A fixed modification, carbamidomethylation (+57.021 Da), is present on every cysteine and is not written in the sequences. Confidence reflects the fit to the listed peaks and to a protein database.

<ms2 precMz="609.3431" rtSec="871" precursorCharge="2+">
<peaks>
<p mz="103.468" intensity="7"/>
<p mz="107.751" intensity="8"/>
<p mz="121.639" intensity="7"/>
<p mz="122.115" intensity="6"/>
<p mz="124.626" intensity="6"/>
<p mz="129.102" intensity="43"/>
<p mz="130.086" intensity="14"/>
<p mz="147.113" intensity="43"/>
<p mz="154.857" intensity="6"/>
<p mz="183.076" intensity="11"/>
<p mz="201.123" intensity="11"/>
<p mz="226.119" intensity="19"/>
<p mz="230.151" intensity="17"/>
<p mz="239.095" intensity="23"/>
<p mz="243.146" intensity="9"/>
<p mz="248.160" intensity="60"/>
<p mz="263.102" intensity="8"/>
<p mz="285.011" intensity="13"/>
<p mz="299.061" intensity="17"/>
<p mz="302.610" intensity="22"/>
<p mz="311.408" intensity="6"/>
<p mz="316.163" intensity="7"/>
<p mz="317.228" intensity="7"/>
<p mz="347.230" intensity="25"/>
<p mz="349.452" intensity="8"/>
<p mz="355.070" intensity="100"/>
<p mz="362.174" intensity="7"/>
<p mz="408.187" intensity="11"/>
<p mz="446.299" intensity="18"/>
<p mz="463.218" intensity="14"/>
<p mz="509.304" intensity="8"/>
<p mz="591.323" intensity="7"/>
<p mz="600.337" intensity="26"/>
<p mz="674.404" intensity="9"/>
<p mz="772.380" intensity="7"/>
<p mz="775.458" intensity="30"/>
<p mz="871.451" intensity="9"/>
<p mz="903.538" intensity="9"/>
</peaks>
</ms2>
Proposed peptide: EANKTIDVVTK [99%]
Formula: C52H92N14O19; Neutral mass: 1216.672 Da
What each peak is: 147.113 y1; 248.160 y2; 347.230 y3; 446.299 y4; 674.404 y6; 775.458 y7; 903.538 y8; 509.304 y9++; 772.380 b7; 871.451 b8; 129.102 y1-H2O; 130.086 y1-NH3; 230.151 y2-H2O; 183.076 b2-H2O; 600.337 precursor-H2O++; 201.123 internal VT; 243.146 internal NK

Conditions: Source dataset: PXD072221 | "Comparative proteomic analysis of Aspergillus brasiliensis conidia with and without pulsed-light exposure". Source species: Aspergillus brasiliensis CBS 101740. Sample conditions: strain: CBS 101740; material: conidia; treatment: untreated control; dose: 0 J/cm2. Proteolytic enzyme: trypsin. Run on Q Exactive HF.